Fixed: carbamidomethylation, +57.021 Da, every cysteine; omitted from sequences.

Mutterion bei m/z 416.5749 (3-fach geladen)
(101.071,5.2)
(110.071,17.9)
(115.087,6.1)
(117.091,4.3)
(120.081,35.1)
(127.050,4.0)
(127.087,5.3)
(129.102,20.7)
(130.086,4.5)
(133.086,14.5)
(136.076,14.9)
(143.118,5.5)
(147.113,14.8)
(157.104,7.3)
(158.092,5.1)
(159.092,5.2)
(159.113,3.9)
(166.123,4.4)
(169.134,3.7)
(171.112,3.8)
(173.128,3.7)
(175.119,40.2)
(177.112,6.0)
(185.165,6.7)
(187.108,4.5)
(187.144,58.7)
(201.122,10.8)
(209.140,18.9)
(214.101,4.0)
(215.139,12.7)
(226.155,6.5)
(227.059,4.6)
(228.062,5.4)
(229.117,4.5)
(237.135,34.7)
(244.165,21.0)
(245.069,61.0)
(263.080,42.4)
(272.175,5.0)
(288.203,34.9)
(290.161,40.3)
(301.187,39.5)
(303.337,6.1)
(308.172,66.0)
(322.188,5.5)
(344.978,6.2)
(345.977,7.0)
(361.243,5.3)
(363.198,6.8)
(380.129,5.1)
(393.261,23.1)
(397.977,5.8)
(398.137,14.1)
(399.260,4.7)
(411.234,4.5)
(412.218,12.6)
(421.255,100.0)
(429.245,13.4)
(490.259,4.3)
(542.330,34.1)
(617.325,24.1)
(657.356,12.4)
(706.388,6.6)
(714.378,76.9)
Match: HVAILGDLQGPK
Match confidence: 99%
PTMs: none
Chemical formula: C56H94N16O16
Cleavages seen: 10 of 11
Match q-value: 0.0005
Residues whose order the peaks leave open: H1-V2
Peak labels:
| m/z | ion |
|---|---|
| 147.113 | y1 |
| 244.165 | y2 |
| 301.187 | y3 |
| 429.245 | y4 |
| 542.330 | y5 |
| 657.356 | y6 |
| 714.378 | y7 |
| 237.135 | b2 |
| 308.172 | b3 |
| 421.255 | b4 |
| 706.388 | b7 |
| 129.102 | y1-H2O |
| 130.086 | y1-NH3 |
| 226.155 | y2-H2O |
| 411.234 | y4-H2O |
| 412.218 | y4-NH3 |
| 290.161 | b3-H2O |
| 209.140 | a2 |
| 393.261 | a4 |
| 143.118 | internal VA-CO |
| 171.112 | internal VA |
| 201.122 | internal DL-CO |
| 229.117 | internal DL |
| 101.071 | imm Q |
| 110.071 | imm H |

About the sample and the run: The digestion used trypsin. Instrument of acquisition: Q Exactive HF.